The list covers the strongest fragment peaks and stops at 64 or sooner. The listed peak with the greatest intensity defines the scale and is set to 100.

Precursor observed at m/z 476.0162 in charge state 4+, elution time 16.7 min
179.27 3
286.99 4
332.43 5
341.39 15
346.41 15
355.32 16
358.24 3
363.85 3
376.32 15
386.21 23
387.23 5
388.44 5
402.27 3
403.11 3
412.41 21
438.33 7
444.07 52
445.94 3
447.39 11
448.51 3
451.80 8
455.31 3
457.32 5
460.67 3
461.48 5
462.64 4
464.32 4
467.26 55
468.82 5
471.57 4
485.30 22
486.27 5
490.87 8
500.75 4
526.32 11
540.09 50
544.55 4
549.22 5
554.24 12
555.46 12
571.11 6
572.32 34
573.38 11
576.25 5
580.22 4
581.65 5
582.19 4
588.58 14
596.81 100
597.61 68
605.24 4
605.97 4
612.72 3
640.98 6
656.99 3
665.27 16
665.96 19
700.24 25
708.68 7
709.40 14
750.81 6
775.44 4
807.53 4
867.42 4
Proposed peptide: [+229.1629]-GVVSHNFRPEFINR
How sure: near certain
Theoretical neutral mass: 1900.0271 Da; Precursor mass error: +4.5 ppm; Share of listed intensity explained: 51%; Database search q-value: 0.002; Species: Escherichia coli; Precursor neutral mass: 1900.036 Da
Labelled peaks:
402.27,y3
549.22,y4
775.44,y6
540.09,y8²⁺
596.81,y9²⁺
665.27,y10²⁺
444.07,y10³⁺
386.21,b2
485.30,b3
572.32,b4
709.40,b5
355.32,b5²⁺
412.41,b6²⁺
376.32,b8³⁺
451.80,b10³⁺
554.24,b4-H2O
358.24,a2
387.23,b2 13C
486.27,b3 13C
573.38,b4 13C

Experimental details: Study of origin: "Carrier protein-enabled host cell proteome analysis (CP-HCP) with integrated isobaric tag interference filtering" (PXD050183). The sample originates from Escherichia coli. The sample: strain: DH5-alpha; material: cell lysate digest; medium: LB broth. Proteins were cut into peptides with trypsin. Spectra from Orbitrap Fusion, fragmentation method CID. MS2 resolution: low (0.5 m/z tolerance).